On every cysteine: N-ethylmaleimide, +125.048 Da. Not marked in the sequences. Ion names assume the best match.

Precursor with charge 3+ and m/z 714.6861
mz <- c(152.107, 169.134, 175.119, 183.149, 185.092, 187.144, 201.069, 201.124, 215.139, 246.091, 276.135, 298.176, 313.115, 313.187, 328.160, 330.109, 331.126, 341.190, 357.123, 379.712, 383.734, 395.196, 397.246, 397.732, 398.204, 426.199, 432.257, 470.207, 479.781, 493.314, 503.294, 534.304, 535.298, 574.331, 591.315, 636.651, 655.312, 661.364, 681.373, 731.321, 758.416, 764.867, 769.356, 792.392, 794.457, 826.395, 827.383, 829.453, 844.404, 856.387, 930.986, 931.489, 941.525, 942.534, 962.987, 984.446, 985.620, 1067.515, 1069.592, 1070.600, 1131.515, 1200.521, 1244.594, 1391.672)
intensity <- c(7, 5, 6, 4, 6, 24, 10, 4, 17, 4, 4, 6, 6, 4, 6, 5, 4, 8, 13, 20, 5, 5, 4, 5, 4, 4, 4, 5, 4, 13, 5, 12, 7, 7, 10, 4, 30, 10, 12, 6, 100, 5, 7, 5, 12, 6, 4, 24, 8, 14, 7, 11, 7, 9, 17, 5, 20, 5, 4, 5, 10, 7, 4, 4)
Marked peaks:
  175.119 y1
  313.115 b3-H2O
  313.187 internal QLA
  331.126 b3
  379.712 y8^2+
  426.199 b4-H2O
  432.257 y4
  470.207 internal ICQ
  503.294 y5
  574.331 y6
  661.364 y7
  731.321 b7
  758.416 y8
  826.395 b8-H2O
  827.383 b8-NH3
  829.453 y9
  844.404 b8
  942.534 y10
  1070.600 y11
  1200.521 b10
Proposed peptide: ESNLESAICQLAPSAAVASR, probability 0.99
Modified residues: only the fixed ones
Theoretical neutral mass: 2141.0423 Da
Precursor error: -2.7 ppm
Measured neutral mass: 2141.036 Da
Residues the ladder does not order: E1-N3, L4-A7, V17-S19

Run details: The sample derives from Drosophila melanogaster. Sample conditions: strain: S2R+; material: cells; genotype: control knockdown (lacZ dsRNA). Protein cleavage by trypsin. Fragment spectra were generated by HCD and measured on Q Exactive Plus.